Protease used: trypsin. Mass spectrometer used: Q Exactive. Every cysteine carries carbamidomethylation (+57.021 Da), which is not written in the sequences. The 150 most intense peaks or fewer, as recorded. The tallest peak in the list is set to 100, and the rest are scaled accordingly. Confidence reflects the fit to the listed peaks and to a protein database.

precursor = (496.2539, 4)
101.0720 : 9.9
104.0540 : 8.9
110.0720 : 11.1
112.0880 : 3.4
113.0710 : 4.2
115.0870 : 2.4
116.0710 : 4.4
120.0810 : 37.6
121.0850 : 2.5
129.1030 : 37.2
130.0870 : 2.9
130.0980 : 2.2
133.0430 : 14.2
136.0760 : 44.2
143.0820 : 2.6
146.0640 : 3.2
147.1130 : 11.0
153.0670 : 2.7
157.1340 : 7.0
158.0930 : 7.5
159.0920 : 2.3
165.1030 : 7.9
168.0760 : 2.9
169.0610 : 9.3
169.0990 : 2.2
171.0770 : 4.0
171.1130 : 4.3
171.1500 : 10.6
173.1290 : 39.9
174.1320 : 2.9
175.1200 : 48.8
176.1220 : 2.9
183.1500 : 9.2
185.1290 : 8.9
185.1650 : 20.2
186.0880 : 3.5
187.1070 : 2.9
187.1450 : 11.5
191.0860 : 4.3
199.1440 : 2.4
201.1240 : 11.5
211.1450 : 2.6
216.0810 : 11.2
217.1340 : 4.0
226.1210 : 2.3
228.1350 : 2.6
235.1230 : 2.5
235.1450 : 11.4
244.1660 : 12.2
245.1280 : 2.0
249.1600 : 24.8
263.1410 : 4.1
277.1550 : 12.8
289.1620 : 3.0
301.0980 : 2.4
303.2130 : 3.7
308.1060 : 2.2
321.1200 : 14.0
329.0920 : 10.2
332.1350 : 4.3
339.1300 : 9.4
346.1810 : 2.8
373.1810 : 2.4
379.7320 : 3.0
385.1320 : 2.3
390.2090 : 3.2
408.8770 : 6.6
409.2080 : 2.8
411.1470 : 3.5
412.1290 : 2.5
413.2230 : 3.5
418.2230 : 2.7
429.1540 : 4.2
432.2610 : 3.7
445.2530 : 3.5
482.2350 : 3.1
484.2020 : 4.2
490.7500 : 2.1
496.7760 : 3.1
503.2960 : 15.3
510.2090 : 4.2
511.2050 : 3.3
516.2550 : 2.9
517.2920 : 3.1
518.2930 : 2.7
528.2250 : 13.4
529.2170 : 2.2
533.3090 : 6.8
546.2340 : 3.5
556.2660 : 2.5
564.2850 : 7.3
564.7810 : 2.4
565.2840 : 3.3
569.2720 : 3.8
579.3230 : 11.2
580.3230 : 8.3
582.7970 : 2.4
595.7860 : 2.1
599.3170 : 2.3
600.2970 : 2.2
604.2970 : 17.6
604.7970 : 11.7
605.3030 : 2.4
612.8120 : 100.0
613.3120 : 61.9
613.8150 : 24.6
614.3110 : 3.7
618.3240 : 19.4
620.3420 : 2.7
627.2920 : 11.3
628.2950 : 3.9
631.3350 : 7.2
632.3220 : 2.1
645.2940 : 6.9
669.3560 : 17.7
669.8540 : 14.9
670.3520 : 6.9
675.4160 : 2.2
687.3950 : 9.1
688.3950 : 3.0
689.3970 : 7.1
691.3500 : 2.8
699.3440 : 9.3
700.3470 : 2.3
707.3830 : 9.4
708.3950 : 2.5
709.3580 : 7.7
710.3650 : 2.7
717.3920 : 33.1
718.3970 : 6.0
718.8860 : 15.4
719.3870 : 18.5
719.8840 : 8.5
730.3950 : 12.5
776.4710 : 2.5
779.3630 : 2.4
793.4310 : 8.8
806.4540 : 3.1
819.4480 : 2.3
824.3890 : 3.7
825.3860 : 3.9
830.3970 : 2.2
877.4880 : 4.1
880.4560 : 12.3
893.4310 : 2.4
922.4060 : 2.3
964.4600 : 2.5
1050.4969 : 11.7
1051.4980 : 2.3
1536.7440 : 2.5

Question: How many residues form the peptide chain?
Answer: A total of 16 residues.

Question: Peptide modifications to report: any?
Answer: No modification to report.

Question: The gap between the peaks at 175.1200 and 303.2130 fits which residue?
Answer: The match is lysine (K): gap 128.0930, residue mass 128.0950.

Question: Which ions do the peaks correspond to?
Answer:
y1 +R 175.12
y2 +K 303.21
y5 +EYN 709.36
y6 +D 824.39
y7 2+ +R 490.75
y8 2+ +F 564.29
y9 2+ +P 612.81
y9 3+ 408.88
y10 2+ +I 669.36
y11 2+ +V 718.89
b2 +QG 186.09
b5 +CTV 546.23
b6 +V 645.29
y5-H2O 691.35
y5-H2O 2+ 346.18
y7-NH3 2+ 482.24
y9-NH3 2+ 604.30
b2-H2O 168.08
b2-NH3 169.06
b3-NH3 329.09
b4-H2O 429.15
b5-H2O 528.23
b5-NH3 529.22
b6-H2O 627.29
a1 101.07
a2 158.09
internal-PFRD 516.26
immonium R-NH3 112.09
immonium F 120.08
immonium C(cam) 133.04
immonium Y 136.08
immonium F M+1 121.09
y1 M+1 176.12
y9 3+ M+1 409.21
y9-NH3 2+ M+1 604.80
y9-NH3 2+ M+2 605.30
y9 2+ M+1 613.31
y9 2+ M+2 613.82
y9 2+ M+3 614.31
b6-H2O M+1 628.30
y10 2+ M+1 669.85
y10 2+ M+2 670.35
y5 M+1 710.37
y11 2+ M+1 719.39
y11 2+ M+2 719.88
y6 M+1 825.39

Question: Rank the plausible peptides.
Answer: QGCTVVIPFRDEYNKR
Posterior probability: 0.99

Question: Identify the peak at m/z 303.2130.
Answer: For m/z 303.2130, the assignment is y2: the last 2 residues (KR), charge 1+.

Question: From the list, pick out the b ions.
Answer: b2, b5 and b6.

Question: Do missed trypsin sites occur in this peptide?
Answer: The number of missed sites is 2: after R10 and K15.

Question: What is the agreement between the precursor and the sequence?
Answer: The calculated m/z equals 496.2533; accordingly, the error equals +1.3 ppm.